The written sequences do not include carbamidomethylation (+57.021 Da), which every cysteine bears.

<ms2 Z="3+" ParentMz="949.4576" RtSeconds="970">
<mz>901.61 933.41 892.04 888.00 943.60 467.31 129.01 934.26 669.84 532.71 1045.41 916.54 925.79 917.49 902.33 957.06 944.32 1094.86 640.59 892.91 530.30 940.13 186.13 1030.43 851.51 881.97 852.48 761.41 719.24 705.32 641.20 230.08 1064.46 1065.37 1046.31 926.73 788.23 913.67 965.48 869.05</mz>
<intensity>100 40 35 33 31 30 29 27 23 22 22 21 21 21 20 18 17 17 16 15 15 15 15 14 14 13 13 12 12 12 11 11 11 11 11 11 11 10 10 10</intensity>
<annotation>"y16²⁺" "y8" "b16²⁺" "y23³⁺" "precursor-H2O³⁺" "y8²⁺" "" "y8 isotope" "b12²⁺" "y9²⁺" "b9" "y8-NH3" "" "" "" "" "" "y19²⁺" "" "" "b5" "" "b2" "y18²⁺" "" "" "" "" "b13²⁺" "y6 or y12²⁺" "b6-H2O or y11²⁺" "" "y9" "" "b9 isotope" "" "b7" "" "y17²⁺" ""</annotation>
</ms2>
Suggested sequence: ANTKDEEEKPPVVETDMPMKESVSR
Estimated probability: 99%
Elemental formula: C118H196N32O45S2 | Calculated monoisotopic mass: 2845.3474 Da | Precursor error: +1.3 ppm | Backbone bonds with an ion: 10 of 24 | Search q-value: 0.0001 | Precursor neutral mass: 2845.351 Da | Stretches of unproven order: A1-N2, T3-D5, P10-V12, E14-D16, P18-R25

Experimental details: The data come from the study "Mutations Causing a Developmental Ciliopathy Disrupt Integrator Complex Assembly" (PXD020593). Species in the dataset: Drosophila melanogaster and Homo sapiens. Sample details: strain: S2. The peptides result from digestion with trypsin. The mass spectrometer used for acquisition was Orbitrap Fusion. Expect fragment mass errors of up to 0.5 m/z.